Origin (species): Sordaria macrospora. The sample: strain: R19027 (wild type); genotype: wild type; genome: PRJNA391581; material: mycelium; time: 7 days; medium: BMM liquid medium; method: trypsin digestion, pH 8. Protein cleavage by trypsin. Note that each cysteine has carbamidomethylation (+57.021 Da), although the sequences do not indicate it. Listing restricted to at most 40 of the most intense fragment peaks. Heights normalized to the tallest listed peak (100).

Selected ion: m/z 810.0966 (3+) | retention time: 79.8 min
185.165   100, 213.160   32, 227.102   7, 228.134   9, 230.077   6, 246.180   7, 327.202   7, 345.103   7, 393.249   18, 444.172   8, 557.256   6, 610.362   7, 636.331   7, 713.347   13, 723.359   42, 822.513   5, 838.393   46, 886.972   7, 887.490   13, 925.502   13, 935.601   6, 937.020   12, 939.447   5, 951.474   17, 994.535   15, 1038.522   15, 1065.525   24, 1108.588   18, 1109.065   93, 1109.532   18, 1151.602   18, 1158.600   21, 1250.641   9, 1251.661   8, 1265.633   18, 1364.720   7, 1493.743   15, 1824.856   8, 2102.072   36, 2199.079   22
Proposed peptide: IVNDDVLRPEVLNLDSGADFVK
Match confidence: secure
Other candidates: none
Formula: C107H174N28O36
Bonds covered: 13 of 21
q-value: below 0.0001
Protein match: Phosphoacetylglucosamine mutase (SMACR_05188, A0A8S8ZSI7)
Neutral mass: 2427.268 Da
Order not shown by the fragments: I1-V2, L7-R8, P9-E10, V11-L12, G17-D19, V21-K22
What each peak is: a2 (185.17), b2 (213.16), int. PE (227.10), int. LN (228.13), int. ND (230.08), y2 (246.18), b3 (327.20), int. NDD (345.10), y3 (393.25), int. VNDD (444.17), b5 (557.26), y6 (636.33), y7 (723.36), y8 (838.39), y16^2 (886.97), b8 (925.50), y9 (951.47), y10 (1065.53), b10 (1151.60), y19 (2102.07), y20-17 (2199.08)